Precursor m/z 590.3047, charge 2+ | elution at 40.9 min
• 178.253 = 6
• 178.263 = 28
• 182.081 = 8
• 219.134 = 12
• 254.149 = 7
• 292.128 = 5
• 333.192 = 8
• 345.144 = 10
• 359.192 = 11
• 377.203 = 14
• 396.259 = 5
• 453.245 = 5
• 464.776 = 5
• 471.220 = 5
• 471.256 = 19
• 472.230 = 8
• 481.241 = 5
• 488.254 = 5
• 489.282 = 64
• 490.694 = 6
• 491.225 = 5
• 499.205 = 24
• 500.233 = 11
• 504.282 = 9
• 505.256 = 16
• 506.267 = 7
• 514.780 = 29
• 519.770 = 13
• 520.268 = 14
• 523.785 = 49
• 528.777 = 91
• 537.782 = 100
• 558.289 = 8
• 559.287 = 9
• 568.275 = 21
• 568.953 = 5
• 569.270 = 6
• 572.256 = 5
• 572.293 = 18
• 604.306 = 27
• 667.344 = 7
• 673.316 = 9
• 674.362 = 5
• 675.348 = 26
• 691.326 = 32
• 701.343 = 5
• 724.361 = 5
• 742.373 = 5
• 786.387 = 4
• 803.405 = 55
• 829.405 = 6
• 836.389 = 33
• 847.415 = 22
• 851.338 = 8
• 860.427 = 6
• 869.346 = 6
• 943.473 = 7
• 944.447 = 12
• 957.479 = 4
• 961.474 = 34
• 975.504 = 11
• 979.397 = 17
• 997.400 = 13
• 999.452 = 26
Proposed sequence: GFKGVDAQGTLS (0.99)
Modifications: none
Chemical formula: C51H82N14O18
Calculated monoisotopic mass: 1178.5932 Da
Share of listed intensity explained: 53%
Bond coverage: 9 of 11
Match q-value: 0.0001
Observed mass: 1178.595 Da
Labelled peaks:
| m/z | ion |
|---|---|
| 219.134 | y2 |
| 333.192 | b3 |
| 359.192 | y4-H2O |
| 377.203 | y4 |
| 472.230 | b10-H2O^2 |
| 481.241 | b10^2 |
| 488.254 | y10^2 |
| 489.282 | b5 |
| 528.777 | b11-H2O^2 |
| 537.782 | b11^2 |
| 558.289 | y6-H2O |
| 604.306 | b6 |
| 673.316 | y7-H2O |
| 675.348 | b7 |
| 691.326 | y7 |
| 803.405 | b8 |
| 829.405 | y9-H2O |
| 847.415 | y9 |
| 860.427 | b9 |
| 944.447 | b10-NH3 |
| 961.474 | b10 |
| 975.504 | y10 |

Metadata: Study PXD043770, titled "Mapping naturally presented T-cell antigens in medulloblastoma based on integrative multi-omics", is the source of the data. Sampled organism(s): Homo sapiens. Recorded for this sample: material: brain tumor tissue; clinical group: medulloblastoma; extract: HLA class I immunoprecipitation (W6/32). Digestion protocol: none (no protease). Recorded with CID fragmentation (instrument: Orbitrap Fusion Lumos).